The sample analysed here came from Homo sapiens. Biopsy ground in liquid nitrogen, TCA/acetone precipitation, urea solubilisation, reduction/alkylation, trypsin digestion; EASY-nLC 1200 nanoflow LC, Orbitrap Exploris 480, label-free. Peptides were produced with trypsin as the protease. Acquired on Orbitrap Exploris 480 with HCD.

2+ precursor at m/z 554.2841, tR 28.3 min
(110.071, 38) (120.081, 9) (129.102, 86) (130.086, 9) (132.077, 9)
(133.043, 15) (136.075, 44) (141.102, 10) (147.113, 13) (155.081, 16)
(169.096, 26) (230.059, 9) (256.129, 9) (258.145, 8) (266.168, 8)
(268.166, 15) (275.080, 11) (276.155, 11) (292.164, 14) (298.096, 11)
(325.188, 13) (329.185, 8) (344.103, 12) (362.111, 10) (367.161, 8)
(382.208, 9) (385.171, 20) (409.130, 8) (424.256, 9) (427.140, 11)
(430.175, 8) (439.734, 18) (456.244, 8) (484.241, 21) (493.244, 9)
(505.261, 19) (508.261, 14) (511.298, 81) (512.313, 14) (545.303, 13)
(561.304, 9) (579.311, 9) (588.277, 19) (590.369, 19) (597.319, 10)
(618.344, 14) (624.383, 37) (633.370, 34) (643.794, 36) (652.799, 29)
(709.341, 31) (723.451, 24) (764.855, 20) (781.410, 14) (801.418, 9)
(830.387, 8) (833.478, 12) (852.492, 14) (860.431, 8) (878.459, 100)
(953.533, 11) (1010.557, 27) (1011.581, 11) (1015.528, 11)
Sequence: C(+57.02)NSLPAK(+43.01)FK
Match probability: 40%
Alternatives: -
Matched peaks: Imm-F = 120.081, y1-H2O = 129.102, y1-NH3 = 130.086, a1 = 133.043, y1 = 147.113, b2 = 275.080, b3-H2O = 344.103, b3 = 362.111, y5 = 633.370